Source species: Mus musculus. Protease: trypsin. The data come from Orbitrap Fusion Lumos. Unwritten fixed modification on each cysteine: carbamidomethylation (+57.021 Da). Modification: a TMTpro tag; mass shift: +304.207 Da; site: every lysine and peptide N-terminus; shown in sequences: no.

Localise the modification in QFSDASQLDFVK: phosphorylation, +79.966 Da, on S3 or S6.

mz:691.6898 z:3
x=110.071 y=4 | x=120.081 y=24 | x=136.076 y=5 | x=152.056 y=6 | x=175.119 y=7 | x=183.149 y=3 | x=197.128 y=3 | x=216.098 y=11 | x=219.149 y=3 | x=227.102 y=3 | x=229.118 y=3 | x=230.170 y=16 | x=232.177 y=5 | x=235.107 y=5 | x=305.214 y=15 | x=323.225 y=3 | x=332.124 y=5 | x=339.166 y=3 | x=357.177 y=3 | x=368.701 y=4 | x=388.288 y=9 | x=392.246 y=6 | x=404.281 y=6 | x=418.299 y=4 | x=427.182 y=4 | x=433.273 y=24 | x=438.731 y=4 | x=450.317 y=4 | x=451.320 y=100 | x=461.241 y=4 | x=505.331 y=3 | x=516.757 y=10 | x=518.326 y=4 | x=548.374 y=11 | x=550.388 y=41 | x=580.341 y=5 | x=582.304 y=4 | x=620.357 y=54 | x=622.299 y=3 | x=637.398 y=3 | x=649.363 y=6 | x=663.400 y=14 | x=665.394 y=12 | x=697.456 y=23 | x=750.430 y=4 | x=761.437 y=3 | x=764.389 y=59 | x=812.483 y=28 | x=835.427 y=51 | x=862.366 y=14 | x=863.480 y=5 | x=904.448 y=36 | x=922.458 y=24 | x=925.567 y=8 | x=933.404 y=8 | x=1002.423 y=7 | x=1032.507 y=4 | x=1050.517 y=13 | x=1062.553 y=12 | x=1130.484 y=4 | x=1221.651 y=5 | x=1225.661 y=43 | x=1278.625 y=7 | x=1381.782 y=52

There is a fit between b4 at 862.366 and b5 at 933.404 and S3, and none between b4 at 862.366 and b5 at 933.404 and S6. The modification is assigned to S3: QFS(ph)DASQLDFVK.

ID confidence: 0.99
Assigned peaks: imm F at 120.081, internal-SQ at 216.098, internal-LD at 229.118, intact tag at 305.214, internal-QLD at 357.177, b1 at 433.273, y1 at 451.320, y2 at 550.388, b2 at 580.341, b3-H3PO4 at 649.363, y3 at 697.456, b4-H3PO4 at 764.389, y4 at 812.483, b5-H3PO4 at 835.427, b4 at 862.366, b6-H3PO4 at 922.458, y5 at 925.567, b5 at 933.404, b6-H2O at 1002.423, b7-H3PO4 at 1050.517, b7-H2O at 1130.484, b9-H3PO4 at 1278.625